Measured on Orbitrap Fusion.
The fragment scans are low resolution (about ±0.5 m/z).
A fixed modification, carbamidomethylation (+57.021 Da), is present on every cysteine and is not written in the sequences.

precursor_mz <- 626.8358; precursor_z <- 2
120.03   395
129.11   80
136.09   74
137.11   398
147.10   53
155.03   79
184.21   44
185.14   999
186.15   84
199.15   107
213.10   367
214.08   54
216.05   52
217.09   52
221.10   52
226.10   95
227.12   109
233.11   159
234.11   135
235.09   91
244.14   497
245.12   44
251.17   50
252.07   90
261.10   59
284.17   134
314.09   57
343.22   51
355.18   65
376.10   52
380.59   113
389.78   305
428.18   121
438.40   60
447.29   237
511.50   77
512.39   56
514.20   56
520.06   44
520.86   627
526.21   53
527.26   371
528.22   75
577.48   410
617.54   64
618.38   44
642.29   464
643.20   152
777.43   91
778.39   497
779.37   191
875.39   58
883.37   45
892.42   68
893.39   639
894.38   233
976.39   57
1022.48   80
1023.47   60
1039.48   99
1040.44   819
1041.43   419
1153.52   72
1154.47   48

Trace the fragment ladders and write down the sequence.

Since the precursor at m/z 626.8358 has charge 2+, its neutral mass is 1251.657 Da.

y ladder, starting at 19.018 for water plus a proton, read from the C-terminus:
y 314.09: +295.07 = a gap, left open
y 428.18: +114.09 = N
y 527.26: +99.08 = V
y 642.29: +115.03 = D
y 778.39: +136.10 = a gap, left open
y 893.39: +115.00 = D
y 1040.44: +147.05 = F
y 1153.52: +113.08 = L/I
Taking the last y ion from MH+ leaves 99.14 = V

These singly charged ions give only part of the sequence: VLFD(136.10 Da)DVN(295.07 Da). Read L as L or I.

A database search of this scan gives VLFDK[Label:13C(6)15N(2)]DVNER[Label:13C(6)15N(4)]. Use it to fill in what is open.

K[Label:13C(6)15N(2)] accounts for the 136.10 gap (calc. 136.109).
ER[Label:13C(6)15N(4)] accounts for the 295.07 gap (calc. 295.152).
Peptide mass: 1251.658 Da (calculated).

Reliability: 99%
Explained peaks: {"y2": 314.09, "y3": 428.18, "y4": 527.26, "y5": 642.29, "y6": 778.39, "y6++": 389.78, "y7": 893.39, "y8": 1040.44, "y8++": 520.86, "y9": 1153.52, "y9++": 577.48, "b2": 213.10, "y7-H2O": 875.39, "y8-H2O": 1022.48, "b3-NH3": 343.22, "y1 or a2": 185.14, "y7++ or a4": 447.29, "imm(F)": 120.03, "y4 iso1": 528.22, "y5 iso1": 643.20, "y6 iso1": 779.37, "y7 iso1": 894.38, "y8 iso1": 1041.43, "y9 iso1": 1154.47}